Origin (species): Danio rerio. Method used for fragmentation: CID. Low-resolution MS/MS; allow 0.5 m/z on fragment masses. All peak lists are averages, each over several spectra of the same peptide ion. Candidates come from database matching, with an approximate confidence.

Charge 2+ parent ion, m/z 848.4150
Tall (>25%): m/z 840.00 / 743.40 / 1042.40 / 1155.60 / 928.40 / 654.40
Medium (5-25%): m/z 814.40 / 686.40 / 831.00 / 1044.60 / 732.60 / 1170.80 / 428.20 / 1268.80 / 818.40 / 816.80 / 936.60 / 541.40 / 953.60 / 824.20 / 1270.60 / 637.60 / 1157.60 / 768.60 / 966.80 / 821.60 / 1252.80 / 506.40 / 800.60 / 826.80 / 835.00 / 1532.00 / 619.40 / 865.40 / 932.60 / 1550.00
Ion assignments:
| m/z | ion |
|---|---|
| 686.40 | y5 |
| 743.40 | y6 +G |
| 814.40 | y7 +A |
| 928.40 | y8 +N |
| 1042.40 | y9 +N |
| 1155.60 | y10 +I |
| 1268.80 | y11 +L |
| 428.20 | b4 |
| 541.40 | b5 +L |
| 654.40 | b6 +I |
| 768.60 | b7 +N |
| 953.60 | b9 +NA |
| 1170.80 | b11 +GC(cam) |
| 1550.00 | b14 +M(ox)MT |
| 732.60 | y13-H2O 2+ |
| 637.60 | b6-NH3 |
| 865.40 | b8-NH3 |
| 936.60 | b9-NH3 |
Best hit: TLNVLINNAGC(cam)M(ox)MTK
Confidence in the match: 50%
Alternatives: TLNVLINNAGC(cam)MM(ox)TK, probability 50%
Localization is not certain.